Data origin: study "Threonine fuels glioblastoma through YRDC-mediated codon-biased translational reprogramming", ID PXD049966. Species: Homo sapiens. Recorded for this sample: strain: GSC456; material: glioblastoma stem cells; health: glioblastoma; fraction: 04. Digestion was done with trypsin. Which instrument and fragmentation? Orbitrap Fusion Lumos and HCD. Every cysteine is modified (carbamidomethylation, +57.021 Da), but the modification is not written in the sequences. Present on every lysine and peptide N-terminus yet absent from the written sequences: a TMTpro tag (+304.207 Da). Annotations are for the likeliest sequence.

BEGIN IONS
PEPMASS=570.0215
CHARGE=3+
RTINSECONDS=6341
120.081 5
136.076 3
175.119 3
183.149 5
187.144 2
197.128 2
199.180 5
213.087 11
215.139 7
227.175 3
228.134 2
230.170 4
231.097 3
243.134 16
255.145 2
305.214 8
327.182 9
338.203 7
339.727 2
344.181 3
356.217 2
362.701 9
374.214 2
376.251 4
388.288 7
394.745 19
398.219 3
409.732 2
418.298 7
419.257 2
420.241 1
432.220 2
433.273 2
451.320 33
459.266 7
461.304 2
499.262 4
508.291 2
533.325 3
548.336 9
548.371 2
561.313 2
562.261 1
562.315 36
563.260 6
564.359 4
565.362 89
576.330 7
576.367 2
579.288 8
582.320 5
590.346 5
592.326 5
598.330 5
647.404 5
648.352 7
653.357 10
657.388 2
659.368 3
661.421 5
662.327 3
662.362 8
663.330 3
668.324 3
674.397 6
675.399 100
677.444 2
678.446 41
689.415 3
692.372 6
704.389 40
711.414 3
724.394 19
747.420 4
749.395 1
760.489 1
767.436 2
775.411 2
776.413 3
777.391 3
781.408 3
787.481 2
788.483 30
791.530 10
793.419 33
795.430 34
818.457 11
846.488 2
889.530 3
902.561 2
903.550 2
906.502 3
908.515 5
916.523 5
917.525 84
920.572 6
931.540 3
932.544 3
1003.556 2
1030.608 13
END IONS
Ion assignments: y1 at 451.32, y2 at 565.36, y3 at 678.45, y3^2+ at 339.73, y4 at 791.53, y5 at 920.57, b1 at 376.25, b2 at 433.27, b3 at 562.32, b4 at 675.40, b5 at 788.48, b6 at 917.53, b7 at 1030.61, y2-NH3 at 548.34, y3-NH3 at 661.42, y5-H2O at 902.56, y5-NH3 at 903.55, b4-H2O at 657.39, a4 at 647.40, a5 at 760.49, a6 at 889.53, internal II-CO at 199.18, internal EI-CO at 215.14, internal II at 227.18, internal IN at 228.13, internal EI at 243.13, internal EII at 356.22, cleaved tag at 305.21
Possible sequences:
#1 AGEIIEIINK - 0.99
Modified residues: only the fixed ones
Chemical formula: C65[13C]14H136N14[15N]4O22
Monoisotopic mass: 1707.0428 Da
Precursor error: -0.1 ppm
Explained intensity: 55%
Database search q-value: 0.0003
Protein: Nucleoside diphosphate kinase homolog 7 (NME7, Q9Y5B8)
Residues: 106-115